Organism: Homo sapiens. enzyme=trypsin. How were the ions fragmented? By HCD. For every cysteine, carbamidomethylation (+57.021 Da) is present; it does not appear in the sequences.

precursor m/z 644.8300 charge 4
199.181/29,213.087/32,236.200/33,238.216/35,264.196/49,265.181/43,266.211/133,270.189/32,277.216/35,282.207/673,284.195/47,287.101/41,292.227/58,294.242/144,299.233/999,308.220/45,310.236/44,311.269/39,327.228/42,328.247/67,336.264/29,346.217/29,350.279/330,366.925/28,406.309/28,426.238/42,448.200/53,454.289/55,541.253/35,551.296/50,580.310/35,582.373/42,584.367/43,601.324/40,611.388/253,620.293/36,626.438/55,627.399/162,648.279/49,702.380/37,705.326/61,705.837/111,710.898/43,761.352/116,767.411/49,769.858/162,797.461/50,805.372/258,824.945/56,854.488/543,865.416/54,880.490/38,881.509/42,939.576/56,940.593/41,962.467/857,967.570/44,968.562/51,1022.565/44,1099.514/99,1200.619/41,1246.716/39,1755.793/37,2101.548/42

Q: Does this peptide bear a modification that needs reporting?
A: Modifications to report: none.

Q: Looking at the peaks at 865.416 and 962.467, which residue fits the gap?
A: The gap comes to 97.051. The residue that fits is proline (P), residue mass 97.053.

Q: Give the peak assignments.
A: {"y4": 551.296, "y7 +GQE": 865.416, "y8 +P": 962.467, "y9 +H": 1099.514, "y11²⁺ +FY": 705.326, "y12²⁺ +E": 769.858, "y13²⁺ +A": 805.372, "b2 +LR": 270.189, "b5 +LID": 611.388, "b6 +W": 797.461, "b7 +G": 854.488, "b8 +L": 967.570, "y9-H2O²⁺": 541.253, "y12-NH3²⁺": 761.352, "a8": 939.576, "int. FYH": 448.200}

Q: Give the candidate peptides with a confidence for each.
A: LRLIDWGLAEFYHPGQEYNVR (prob. 99%)

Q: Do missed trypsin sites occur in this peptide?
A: 1, C-terminal to R2.

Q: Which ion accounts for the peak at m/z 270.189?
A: Peak at m/z 270.189, assigned b2: the first 2 residues (LR), charge 1+.